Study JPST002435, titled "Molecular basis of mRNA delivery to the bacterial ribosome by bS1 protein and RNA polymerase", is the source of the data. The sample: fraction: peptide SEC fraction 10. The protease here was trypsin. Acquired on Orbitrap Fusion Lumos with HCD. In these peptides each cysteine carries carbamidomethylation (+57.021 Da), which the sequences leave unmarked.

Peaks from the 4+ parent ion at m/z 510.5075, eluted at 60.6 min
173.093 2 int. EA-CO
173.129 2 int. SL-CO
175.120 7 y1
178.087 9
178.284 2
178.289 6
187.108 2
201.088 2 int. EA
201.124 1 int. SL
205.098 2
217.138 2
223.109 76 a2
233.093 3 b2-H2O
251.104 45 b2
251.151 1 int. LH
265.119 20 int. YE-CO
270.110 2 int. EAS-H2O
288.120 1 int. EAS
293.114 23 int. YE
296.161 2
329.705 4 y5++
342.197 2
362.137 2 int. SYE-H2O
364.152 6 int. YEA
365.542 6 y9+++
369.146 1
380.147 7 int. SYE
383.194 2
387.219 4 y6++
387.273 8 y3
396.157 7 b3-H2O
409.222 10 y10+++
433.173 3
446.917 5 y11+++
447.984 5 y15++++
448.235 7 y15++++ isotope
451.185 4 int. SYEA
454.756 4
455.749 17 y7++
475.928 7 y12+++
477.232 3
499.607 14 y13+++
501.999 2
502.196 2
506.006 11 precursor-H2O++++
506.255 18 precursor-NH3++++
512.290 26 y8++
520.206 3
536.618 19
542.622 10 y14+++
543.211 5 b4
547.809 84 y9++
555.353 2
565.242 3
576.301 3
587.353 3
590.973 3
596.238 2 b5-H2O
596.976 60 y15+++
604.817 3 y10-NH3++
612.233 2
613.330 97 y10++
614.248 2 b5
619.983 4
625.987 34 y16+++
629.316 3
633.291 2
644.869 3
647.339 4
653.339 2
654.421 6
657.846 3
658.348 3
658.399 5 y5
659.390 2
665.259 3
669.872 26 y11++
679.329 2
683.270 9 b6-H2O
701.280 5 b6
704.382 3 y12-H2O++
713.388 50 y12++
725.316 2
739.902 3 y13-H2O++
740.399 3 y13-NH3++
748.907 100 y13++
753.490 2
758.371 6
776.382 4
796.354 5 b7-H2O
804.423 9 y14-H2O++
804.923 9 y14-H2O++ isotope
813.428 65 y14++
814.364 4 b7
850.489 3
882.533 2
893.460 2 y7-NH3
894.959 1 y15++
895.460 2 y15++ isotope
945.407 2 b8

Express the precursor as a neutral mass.
Evaluating 4 × (m/z − 1.00728) gives 2038.001 Da.

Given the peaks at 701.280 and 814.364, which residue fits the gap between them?
They sit 113.084 apart, and that matches leucine or isoleucine (L/I) (residue mass 113.084).

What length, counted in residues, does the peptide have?
Length: 17 residues.

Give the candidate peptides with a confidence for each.
1) YSYEASLMALHDRDVIR (prob. 99%)